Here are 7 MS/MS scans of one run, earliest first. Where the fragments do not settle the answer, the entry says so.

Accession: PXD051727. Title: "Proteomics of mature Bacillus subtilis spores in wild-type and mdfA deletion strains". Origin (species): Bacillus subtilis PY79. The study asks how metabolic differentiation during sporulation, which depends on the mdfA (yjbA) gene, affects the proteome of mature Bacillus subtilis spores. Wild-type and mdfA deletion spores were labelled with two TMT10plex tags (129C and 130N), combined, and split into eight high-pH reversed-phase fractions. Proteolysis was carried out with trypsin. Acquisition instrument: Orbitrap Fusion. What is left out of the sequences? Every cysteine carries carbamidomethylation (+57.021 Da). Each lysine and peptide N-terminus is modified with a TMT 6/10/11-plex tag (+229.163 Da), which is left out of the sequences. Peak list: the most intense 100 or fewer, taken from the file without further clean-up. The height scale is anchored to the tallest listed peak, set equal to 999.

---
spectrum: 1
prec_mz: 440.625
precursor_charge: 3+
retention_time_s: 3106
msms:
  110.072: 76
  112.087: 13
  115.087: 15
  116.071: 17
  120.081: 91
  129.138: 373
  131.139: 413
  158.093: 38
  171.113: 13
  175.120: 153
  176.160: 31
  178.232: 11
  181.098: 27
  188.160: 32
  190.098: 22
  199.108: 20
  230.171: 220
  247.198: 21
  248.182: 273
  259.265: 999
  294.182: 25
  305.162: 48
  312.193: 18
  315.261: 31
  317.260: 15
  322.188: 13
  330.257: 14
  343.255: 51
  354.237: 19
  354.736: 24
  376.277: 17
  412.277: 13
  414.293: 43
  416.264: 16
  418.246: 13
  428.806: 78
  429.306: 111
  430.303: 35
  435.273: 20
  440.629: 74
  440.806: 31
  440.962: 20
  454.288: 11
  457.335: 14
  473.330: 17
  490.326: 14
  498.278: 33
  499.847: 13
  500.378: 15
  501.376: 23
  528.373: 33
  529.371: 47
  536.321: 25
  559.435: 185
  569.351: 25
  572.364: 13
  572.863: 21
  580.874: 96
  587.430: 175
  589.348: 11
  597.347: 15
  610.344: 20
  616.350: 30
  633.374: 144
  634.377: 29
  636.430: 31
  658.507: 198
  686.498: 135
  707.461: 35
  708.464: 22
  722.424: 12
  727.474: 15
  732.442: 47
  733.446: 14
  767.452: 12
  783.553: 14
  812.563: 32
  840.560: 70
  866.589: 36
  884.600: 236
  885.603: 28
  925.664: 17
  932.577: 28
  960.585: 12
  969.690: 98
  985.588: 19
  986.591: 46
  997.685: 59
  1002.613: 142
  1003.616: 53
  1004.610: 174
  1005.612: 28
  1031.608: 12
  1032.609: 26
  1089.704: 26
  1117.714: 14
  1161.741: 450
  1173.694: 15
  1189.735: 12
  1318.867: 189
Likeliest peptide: KVPTLFR as its M+1 isotope - secure, 99%
Mods: only the fixed ones
Formula: C57[13C]8H109N13[15N]2O13
Protein's organism: Bacillus subtilis
Peak annotations: 112.09 immonium R-NH3, 120.08 immonium F, 129.14 reporter, 131.14 reporter, 158.09 y1-NH3, 175.12 y1, 230.17 tag ion, 294.18 internal-PTL-H2O, 305.16 y2-NH3, 312.19 internal-PTL, 322.19 y2, 418.25 y3-NH3, 435.27 y3, 536.32 y4, 559.44 a1, 587.43 b1, 616.35 y5-NH3, 633.37 y5, 634.38 y5 iso1, 658.51 a2, 686.50 b2, 732.44 y6, 733.45 y6 iso1, 783.55 b3, 866.59 b4-H2O, 884.60 b4, 885.60 b4 iso1, 969.69 a5, 997.69 b5, 1318.87 prec

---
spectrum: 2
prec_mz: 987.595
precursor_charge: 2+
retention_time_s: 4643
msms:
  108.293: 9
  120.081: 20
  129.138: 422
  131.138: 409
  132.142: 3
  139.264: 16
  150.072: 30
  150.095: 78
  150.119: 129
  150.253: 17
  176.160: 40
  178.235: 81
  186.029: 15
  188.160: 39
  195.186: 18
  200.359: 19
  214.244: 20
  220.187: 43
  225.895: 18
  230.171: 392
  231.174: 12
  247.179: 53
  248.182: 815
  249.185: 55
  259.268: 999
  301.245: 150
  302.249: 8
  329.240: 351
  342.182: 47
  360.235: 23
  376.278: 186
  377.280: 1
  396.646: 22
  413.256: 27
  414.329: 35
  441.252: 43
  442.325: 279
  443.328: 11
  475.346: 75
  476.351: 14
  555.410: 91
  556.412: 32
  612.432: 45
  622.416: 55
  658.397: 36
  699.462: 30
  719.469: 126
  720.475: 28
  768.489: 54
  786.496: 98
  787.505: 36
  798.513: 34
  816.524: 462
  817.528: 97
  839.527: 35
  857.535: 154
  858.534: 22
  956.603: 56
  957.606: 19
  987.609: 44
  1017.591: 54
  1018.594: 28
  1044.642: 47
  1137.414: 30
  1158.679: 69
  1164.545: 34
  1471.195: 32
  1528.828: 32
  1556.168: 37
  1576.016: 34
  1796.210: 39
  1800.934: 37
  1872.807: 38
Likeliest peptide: VILGSSAVSNPPFVK as its M+1 isotope - secure, 98%
Mods: only the fixed ones
Formula: C86[13C]8H155N19[15N]2O24
Protein's organism: Bacillus subtilis
Peak annotations: 120.08 immonium F, 129.14 reporter, 131.14 reporter, 132.14 reporter iso1, 230.17 tag ion, 231.17 tag ion iso1, 301.25 a1, 302.25 a1 iso1, 329.24 b1, 342.18 internal-PPF, 376.28 y1, 377.28 y1 iso1, 414.33 a2, 441.25 internal-PPFV, 442.33 b2, 443.33 b2 iso1, 475.35 y2, 476.35 y2 iso1, 555.41 b3, 556.41 b3 iso1, 612.43 b4, 622.42 y3, 699.46 b5, 719.47 y4, 720.48 y4 iso1, 768.49 b6-H2O, 786.50 b6, 787.51 b6 iso1, 816.52 y5, 817.53 y5 iso1, 839.53 b7-H2O, 857.54 b7, 858.53 b7 iso1, 956.60 b8, 957.61 b8 iso1, 1017.59 y7, 1018.59 y7 iso1

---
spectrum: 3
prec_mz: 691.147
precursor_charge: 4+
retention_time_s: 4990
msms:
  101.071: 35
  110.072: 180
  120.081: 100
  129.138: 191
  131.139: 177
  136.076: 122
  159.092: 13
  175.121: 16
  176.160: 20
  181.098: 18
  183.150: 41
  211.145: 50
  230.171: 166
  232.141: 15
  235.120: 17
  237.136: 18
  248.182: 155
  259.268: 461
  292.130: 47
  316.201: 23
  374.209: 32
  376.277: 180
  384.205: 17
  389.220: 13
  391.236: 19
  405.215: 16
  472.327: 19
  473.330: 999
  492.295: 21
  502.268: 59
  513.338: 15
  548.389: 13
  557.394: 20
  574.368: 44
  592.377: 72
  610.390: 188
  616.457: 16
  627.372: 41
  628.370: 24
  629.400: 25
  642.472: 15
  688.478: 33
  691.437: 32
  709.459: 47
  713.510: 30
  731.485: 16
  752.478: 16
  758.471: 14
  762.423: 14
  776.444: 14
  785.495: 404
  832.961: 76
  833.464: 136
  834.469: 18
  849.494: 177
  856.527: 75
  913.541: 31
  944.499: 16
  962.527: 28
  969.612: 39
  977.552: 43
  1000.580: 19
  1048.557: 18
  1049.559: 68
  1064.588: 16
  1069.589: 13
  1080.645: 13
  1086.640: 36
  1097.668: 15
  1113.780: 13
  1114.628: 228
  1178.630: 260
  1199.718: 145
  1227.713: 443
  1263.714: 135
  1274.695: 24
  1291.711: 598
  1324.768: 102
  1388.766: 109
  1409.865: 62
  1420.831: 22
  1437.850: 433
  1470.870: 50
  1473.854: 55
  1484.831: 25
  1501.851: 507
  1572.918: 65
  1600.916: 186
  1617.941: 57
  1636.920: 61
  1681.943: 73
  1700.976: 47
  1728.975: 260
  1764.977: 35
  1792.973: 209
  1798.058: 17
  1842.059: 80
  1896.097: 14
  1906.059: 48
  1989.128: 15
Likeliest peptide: M[Oxidation]KN[Deamidated]QSNLPLYQLFVHPK - secure, 98%
Mods: oxidation on M1 and deamidation on N3
Formula: C119[13C]12H208N27[15N]3O32S
Protein's organism: Bacillus subtilis
Peak annotations: 101.07 immonium Q, 110.07 immonium H, 120.08 immonium F, 129.14 reporter, 131.14 reporter, 136.08 immonium Y, 183.15 internal-LP-CO, 211.15 internal-LP, 230.17 tag ion, 235.12 internal-HP, 237.14 internal-VH, 292.13 internal-YQ, 374.21 internal-PLY, 376.28 y1, 384.21 internal-FVH, 389.22 internal-QLF, 405.22 internal-LYQ, 473.33 y2, 502.27 internal-PLYQ, 592.38 y3-H2O, 610.39 y3, 709.46 y4, 762.42 internal-PLYQLF, 785.50 b3-CH4SO, 832.96 b10++, 833.46 b10++ iso1, 849.49 b3, 856.53 y5, 969.61 y6, 977.55 b4, 1064.59 b5, 1080.65 y7-NH3, 1097.67 y7, 1114.63 b6-CH4SO, 1178.63 b6, 1227.71 b7-CH4SO, 1263.71 a7, 1274.70 b7-NH3, 1291.71 b7, 1324.77 b8-CH4SO, 1388.77 b8, 1437.85 b9-CH4SO, 1470.87 y10, 1473.85 a9, 1484.83 b9-NH3, 1501.85 b9, 1600.92 b10-CH4SO, 1728.98 b11-CH4SO, 1764.98 a11, 1792.97 b11, 1842.06 b12-CH4SO, 1906.06 b12, 1989.13 b13-CH4SO

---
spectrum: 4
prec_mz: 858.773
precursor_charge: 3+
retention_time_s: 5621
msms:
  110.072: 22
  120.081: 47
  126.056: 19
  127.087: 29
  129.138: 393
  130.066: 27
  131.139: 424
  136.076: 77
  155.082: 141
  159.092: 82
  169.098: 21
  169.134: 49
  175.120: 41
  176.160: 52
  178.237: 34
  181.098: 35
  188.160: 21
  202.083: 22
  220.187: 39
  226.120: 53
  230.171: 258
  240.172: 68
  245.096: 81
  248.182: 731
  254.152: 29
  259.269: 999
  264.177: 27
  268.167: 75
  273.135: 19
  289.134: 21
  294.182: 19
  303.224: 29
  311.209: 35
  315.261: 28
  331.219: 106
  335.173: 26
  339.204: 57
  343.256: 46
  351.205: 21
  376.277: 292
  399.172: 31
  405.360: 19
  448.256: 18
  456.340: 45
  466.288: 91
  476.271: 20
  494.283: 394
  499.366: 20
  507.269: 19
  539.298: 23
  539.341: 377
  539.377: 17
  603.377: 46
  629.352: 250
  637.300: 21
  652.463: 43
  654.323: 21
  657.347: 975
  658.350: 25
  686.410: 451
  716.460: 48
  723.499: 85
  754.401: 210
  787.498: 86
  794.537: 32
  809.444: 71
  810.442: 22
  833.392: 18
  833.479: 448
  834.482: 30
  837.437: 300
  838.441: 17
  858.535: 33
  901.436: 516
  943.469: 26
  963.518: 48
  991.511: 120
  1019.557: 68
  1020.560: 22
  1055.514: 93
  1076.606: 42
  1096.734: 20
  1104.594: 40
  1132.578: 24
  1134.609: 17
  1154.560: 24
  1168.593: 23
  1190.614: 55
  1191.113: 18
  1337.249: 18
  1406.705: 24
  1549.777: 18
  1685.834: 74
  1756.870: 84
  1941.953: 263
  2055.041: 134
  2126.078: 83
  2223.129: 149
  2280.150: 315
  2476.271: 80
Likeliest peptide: TYYPM[Oxidation]PGLASN[Deamidated]NWFFYK - uncertain, 40% / TYYPM[Oxidation]PGLASNN[Deamidated]WFFYK - outside chance, 30% / TYYPM[Oxidation]PGLASNNWFFYK as its M+1 isotope - outside chance, 20%
Protein's organism: Bacillus subtilis
Peak annotations (first sequence): 120.08 immonium F, 127.09 internal-PG-CO, 129.14 reporter, 131.14 reporter, 136.08 immonium Y, 155.08 internal-PG, 159.09 immonium W, 230.17 tag ion, 245.10 internal-PM[Oxidation], 268.17 internal-PGL, 303.22 a1, 331.22 b1, 339.20 internal-PGLA, 376.28 y1, 399.17 internal-PM[Oxidation]PG, 466.29 a2, 476.27 b2-H2O, 494.28 b2, 539.34 y2, 629.35 a3, 657.35 b3, 658.35 b3 iso1, 686.41 y3, 754.40 b4, 833.48 y4, 834.48 y4 iso1, 837.44 y12++, 901.44 b5, 991.51 b7-CH4SO, 1019.56 y5, 1020.56 y5 iso1, 1055.51 b7, 1104.59 b8-CH4SO, 1168.59 b8, 1406.71 y9

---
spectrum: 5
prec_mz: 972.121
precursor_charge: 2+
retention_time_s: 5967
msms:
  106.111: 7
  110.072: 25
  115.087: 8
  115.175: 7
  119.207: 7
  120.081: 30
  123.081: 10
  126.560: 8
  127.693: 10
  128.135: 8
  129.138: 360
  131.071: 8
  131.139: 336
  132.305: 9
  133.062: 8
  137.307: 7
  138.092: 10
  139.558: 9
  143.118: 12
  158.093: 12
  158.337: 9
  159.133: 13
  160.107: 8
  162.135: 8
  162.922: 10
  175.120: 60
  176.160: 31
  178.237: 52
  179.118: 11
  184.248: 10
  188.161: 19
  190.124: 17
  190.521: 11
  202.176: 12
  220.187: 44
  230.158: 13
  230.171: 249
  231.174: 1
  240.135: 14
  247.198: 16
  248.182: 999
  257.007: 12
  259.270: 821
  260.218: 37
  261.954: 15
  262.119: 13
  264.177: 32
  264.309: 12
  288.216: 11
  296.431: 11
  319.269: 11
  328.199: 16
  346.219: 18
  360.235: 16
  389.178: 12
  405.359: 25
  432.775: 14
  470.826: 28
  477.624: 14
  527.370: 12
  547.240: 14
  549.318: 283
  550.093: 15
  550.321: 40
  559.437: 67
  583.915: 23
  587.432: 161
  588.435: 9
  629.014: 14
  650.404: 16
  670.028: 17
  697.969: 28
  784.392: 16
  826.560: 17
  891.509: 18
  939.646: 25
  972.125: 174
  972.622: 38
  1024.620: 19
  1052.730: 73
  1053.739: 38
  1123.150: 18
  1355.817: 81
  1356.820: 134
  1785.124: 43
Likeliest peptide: KPAALIILDGFGLR as its M+1 isotope - favoured, 80%
Peak annotations: 120.08 immonium F, 128.14 reporter, 129.14 reporter, 131.14 reporter, 158.09 y1-NH3, 175.12 y1, 230.17 tag ion, 231.17 tag ion iso1, 240.14 internal-PAA, 262.12 internal-GFG, 328.20 y3-NH3, 549.32 y5, 550.32 y5 iso1, 559.44 a1, 587.43 b1, 588.44 b1 iso1, 826.56 b4, 939.65 b5, 1052.73 b6, 1053.74 b6 iso1, 1355.82 y13, 1356.82 y13 iso1

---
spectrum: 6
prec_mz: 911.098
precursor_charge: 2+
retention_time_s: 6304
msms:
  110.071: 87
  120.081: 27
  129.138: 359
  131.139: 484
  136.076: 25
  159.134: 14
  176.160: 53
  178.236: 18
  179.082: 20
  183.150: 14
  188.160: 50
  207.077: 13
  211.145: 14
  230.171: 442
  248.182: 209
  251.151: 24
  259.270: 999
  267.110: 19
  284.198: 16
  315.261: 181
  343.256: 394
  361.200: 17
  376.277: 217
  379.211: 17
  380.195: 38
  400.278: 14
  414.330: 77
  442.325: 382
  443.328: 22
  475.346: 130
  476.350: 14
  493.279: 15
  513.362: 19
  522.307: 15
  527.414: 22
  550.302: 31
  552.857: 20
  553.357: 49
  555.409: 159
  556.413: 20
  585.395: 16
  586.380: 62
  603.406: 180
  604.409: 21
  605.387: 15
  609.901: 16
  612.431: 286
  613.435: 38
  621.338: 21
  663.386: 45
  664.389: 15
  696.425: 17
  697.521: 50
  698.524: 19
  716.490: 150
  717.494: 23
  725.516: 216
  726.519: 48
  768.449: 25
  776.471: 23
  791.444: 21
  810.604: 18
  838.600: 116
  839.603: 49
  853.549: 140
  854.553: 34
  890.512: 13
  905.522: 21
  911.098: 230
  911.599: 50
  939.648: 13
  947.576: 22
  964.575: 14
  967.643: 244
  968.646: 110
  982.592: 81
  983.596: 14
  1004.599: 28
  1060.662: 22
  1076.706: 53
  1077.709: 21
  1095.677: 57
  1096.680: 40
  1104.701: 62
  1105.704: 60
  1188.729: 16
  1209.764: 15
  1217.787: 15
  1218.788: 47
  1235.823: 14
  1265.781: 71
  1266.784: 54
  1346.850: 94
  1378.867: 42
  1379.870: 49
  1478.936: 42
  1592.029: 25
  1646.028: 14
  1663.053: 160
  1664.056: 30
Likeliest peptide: LVIGILEHLQVK as its M+1 isotope - secure, 99%
Mods: only the fixed ones
Formula: C80[13C]8H152N18[15N]2O20
Protein's organism: Bacillus subtilis
Peak annotations: 110.07 immonium H, 129.14 reporter, 131.14 reporter, 230.17 tag ion, 251.15 internal-HL, 267.11 internal-EH, 284.20 internal-IGI, 315.26 a1, 343.26 b1, 376.28 y1, 379.21 internal-HLQ, 380.20 internal-LEH, 414.33 a2, 442.33 b2, 443.33 b2 iso1, 475.35 y2, 476.35 y2 iso1, 493.28 internal-ILEH, 527.41 a3, 552.86 b8++, 553.36 b8++ iso1, 555.41 b3, 556.41 b3 iso1, 585.40 y3-H2O, 586.38 y3-NH3, 603.41 y3, 604.41 y3 iso1, 612.43 b4, 613.44 b4 iso1, 697.52 a5, 698.52 a5 iso1, 716.49 y4, 717.49 y4 iso1, 725.52 b5, 726.52 b5 iso1, 810.60 a6, 838.60 b6, 839.60 b6 iso1, 853.55 y5, 854.55 y5 iso1, 939.65 a7, 964.58 y6-H2O, 967.64 b7, 968.65 b7 iso1, 982.59 y6, 983.60 y6 iso1, 1076.71 a8, 1077.71 a8 iso1, 1095.68 y7, 1096.68 y7 iso1, 1104.70 b8, 1105.70 b8 iso1, 1217.79 b9, 1218.79 b9 iso1, 1265.78 y9, 1266.78 y9 iso1, 1378.87 y10, 1379.87 y10 iso1

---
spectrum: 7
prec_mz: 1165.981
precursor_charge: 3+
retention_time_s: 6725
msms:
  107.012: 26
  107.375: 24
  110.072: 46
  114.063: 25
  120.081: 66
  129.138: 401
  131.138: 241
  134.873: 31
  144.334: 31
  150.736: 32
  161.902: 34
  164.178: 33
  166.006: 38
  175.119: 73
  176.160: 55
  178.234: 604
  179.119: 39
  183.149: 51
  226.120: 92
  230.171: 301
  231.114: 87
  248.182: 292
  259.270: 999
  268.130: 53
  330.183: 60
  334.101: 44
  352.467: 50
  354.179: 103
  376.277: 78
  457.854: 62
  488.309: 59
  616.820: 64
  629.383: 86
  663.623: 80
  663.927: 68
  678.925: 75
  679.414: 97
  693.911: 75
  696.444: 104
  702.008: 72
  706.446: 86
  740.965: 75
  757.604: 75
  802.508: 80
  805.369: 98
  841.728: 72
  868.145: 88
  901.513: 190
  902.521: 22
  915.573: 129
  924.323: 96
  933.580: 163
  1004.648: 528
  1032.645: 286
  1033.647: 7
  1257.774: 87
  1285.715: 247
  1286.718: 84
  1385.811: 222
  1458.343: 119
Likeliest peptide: RLTIGYVPQQISSFNAGFPSTVLELVQSGR as its M+2 isotope - uncertain, 55%
Peak annotations: 120.08 immonium F, 129.14 reporter, 131.14 reporter, 175.12 y1, 230.17 tag ion, 354.18 internal-PQQ, 629.38 b9++, 901.51 y8, 902.52 y8 iso1, 915.57 b6-H2O, 933.58 b6, 1004.65 a7, 1032.65 b7, 1033.65 b7 iso1, 1285.72 y12, 1286.72 y12 iso1, 1385.81 b10